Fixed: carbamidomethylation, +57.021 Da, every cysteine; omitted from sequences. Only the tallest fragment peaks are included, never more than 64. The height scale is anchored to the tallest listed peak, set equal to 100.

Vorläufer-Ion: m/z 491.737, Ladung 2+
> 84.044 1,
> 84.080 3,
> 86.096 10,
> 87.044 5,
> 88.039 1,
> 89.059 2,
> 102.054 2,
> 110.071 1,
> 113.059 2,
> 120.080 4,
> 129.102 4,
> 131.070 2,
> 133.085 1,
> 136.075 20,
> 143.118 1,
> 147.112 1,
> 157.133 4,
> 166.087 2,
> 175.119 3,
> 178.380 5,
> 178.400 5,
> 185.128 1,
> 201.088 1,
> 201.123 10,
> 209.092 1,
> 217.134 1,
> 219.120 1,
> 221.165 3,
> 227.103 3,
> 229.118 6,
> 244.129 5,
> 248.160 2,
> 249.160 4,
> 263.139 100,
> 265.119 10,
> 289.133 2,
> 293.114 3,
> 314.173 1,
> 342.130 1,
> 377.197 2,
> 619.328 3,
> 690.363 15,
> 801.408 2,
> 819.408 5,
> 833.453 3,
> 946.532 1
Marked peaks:
  175.119 y1
  377.197 y3
  619.328 y5
  690.363 y6
  819.408 y7
  293.114 b2
  289.133 y2-NH3
  265.119 a2
  314.173 int. AEL
  84.044 immonium E-H2O
  86.096 immonium L/I
  102.054 immonium E
  136.075 immonium Y
ID: YEAELAMR (99%)
Formula: C42H67N11O14S
Theoretical neutral mass: 981.4590 Da
Bonds covered: 5 of 7
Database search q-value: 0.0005
Residues the ladder does not order: E4-L5, A6-M7

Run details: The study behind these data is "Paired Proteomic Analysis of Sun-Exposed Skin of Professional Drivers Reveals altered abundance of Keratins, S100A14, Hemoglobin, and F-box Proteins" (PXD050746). The sample is from Homo sapiens. Sample details: material: facial skin (microdermabrasion sample). Digestion enzyme: trypsin. Acquisition: HCD on Orbitrap Fusion Lumos.